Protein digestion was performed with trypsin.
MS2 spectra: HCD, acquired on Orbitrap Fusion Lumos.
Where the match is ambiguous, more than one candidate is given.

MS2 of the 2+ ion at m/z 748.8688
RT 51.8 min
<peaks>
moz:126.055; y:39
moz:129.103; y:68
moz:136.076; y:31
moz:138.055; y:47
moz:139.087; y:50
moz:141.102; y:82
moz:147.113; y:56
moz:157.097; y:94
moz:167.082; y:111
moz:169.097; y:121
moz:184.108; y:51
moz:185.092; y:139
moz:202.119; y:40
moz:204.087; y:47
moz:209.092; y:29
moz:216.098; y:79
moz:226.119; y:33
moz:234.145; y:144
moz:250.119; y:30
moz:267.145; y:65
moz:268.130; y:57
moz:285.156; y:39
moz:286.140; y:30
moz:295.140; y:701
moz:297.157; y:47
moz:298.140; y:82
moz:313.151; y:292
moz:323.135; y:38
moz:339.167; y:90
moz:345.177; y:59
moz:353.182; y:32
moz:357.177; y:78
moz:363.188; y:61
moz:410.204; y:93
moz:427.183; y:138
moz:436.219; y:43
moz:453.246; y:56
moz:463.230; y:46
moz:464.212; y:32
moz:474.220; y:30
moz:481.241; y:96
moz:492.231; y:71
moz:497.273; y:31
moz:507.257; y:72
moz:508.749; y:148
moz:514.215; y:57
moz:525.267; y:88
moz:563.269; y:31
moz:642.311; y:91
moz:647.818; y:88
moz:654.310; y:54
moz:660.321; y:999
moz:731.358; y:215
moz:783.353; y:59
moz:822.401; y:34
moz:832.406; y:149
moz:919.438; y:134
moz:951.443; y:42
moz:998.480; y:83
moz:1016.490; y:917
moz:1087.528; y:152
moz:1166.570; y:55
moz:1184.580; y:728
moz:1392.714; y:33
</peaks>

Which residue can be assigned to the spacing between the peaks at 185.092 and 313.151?
The spacing comes out at 128.059. That corresponds to glutamine (Q), residue mass 128.059.

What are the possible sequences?
1. PSQPAPSTAPAEESK: 99%

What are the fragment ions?
y6 660.321
y10 1016.490
y12 1184.580
b3-H2O 295.140
b3 313.151
y7 731.358
y11 1087.528
y8 832.406
y10 2+ 508.749
y2 234.145
b2 185.092
internal PAEE 427.183
y9 919.438
internal PA 169.097
b2-H2O 167.082
b5 481.241
a2 157.097
b4 410.204
y6-H2O 642.311
y13-H2O 2+ 647.818
internal PAPSTA 525.267
y10-H2O 998.480
internal PA-CO 141.102
internal PAE 298.140
internal SQ 216.098
y7-H2O 2+ 357.177
y4 492.231
y1-H2O 129.103
y3 363.188
y3-H2O 345.177
internal PST-H2O 268.130
internal PAEES 514.215
y1 147.113
a5 453.246
y12-H2O 1166.570
internal QPA 297.157
b5-H2O 463.230
a3 285.156
internal QP 226.119
internal PAPS 353.182
b5-NH3 464.212
y5 563.269
y4-H2O 474.220
internal PST 286.140

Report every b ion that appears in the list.
b2, b3, b4 and b5.

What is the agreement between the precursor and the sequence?
The error is +5.1 ppm, given a calculated m/z of 748.8650.